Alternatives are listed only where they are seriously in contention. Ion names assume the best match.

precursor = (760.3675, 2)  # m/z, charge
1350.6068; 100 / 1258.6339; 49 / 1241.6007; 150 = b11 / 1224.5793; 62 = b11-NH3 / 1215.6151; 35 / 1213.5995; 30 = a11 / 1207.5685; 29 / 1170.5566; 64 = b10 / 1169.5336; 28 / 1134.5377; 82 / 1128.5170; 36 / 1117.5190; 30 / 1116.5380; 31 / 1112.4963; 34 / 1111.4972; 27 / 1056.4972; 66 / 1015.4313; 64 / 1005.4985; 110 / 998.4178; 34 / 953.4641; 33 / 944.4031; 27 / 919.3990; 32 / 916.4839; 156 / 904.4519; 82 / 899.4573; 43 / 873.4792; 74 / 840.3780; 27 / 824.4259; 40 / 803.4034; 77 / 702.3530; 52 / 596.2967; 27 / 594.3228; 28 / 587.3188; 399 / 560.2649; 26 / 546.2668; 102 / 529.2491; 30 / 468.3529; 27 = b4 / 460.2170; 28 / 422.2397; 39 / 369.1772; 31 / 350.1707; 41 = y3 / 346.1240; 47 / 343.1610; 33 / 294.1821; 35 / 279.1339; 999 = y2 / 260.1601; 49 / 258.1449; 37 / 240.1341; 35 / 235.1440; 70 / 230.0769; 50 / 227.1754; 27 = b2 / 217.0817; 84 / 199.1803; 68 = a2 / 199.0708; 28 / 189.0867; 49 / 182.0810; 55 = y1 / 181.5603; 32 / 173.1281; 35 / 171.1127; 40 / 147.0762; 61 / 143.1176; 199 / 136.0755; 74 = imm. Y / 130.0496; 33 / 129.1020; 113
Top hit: IIKIEDDNDNAPY, good, 90%
Mods: none | Elemental formula: C66H102N16O25 | Monoisotopic mass: 1518.7202 Da | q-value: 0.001 | Protein's organism: Homo sapiens | Observed mass: 1518.720 Da

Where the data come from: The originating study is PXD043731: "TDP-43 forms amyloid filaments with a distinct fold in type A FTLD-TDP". The origin of the sample is Homo sapiens. Proteolytic enzyme: chymotrypsin. Instrument used: Orbitrap Eclipse. Fragmentation used: HCD.